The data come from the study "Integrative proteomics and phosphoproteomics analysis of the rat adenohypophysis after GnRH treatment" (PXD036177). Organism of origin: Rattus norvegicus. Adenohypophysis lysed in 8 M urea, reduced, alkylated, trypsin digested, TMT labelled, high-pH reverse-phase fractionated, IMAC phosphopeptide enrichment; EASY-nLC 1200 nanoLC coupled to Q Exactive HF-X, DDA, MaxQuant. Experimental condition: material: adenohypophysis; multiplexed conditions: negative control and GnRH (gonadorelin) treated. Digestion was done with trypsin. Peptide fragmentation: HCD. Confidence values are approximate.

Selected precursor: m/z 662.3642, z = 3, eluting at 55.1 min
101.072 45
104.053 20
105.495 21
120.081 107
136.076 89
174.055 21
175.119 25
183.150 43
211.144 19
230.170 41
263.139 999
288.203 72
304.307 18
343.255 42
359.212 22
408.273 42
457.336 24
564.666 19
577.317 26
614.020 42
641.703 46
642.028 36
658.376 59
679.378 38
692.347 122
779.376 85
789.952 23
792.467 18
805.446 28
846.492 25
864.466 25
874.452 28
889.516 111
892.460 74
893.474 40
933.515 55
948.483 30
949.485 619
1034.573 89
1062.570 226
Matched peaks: 175.12 is y_1, 288.20 is y_2, 679.38 is y_5, 792.47 is y_6, 889.52 is y_7, 343.26 is b_1, 658.38 is b_3, 805.45 is b_4, 1034.57 is y_8-H2O, 101.07 is immonium Q, 120.08 is immonium F, 136.08 is immonium Y, 230.17 is intact tag
Best hit: (+229.16)-IPW(+31.99)FQYPIIYDIR
Confidence: fairly confident, 90%
Modified residues: a TMT 6/10/11-plex tag on the N-terminus and dioxidation on W3
Precursor error: +2.3 ppm
Explained intensity: 22%
Cleavages seen: 8 of 12
Protein match: Prohibitin-2 (Phb2, Q5XIH7)
Species: Rattus norvegicus
Precursor neutral mass: 1984.071 Da
Stretches of unproven order: P2-W3, Q5-Y6, I9-D11